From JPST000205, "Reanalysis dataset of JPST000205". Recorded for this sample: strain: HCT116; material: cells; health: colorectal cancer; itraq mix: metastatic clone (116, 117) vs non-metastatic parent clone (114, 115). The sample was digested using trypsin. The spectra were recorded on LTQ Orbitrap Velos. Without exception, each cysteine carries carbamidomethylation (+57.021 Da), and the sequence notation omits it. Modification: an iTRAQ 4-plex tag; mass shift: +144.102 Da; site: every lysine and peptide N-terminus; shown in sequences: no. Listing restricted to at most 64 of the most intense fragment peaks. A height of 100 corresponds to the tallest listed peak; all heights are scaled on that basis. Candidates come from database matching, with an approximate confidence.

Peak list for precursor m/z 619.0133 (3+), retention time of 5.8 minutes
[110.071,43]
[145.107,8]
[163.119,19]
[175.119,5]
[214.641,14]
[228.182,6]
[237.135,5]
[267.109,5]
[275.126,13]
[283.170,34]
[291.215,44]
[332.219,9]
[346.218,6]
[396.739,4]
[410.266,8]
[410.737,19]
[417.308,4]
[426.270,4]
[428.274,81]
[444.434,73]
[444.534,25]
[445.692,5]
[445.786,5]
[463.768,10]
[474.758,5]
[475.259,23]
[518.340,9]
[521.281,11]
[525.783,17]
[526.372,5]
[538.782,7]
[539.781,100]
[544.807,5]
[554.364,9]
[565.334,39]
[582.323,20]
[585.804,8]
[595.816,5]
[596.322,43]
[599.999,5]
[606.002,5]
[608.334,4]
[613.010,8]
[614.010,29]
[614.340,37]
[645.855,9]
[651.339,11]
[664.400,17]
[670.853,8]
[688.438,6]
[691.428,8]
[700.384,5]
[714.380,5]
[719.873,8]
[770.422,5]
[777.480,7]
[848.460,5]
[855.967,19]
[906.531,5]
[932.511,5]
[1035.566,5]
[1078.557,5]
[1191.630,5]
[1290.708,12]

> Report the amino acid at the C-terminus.
Lysine, symbol K.

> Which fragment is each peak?
291.215 y1
428.274 y2
214.641 y2(2+)
565.334 y3
283.170 y3(2+)
664.400 y4
777.480 y5
906.531 y6
1035.566 y7
651.339 y9(2+)
719.873 y10(2+)
417.308 b1
554.364 b2
691.428 b3
346.218 b3(2+)
410.737 b4(2+)
475.259 b5(2+)
1078.557 b6
539.781 b6(2+)
1191.630 b7
596.322 b7(2+)
1290.708 b8
645.855 b8(2+)
714.380 b9(2+)
410.266 y2-H2O
526.372 a2
613.010 p-H2O(3+)
237.135 int(VH)
267.109 int(HE)
275.126 int(HH)
110.071 immonium H
145.107 tag ion

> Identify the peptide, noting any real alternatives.
KHHEEEIVHHK (near certain)

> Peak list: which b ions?
b1, b2, b3, b4, b5, b6, b7, b8 and b9.

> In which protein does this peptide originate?
ATPase inhibitor, mitochondrial (ATP5IF1, Q9UII2), residues 72 to 82.

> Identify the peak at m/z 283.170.
m/z 283.170 is identified as y3(2+), representing the last 3 residues (HHK), charge 2+.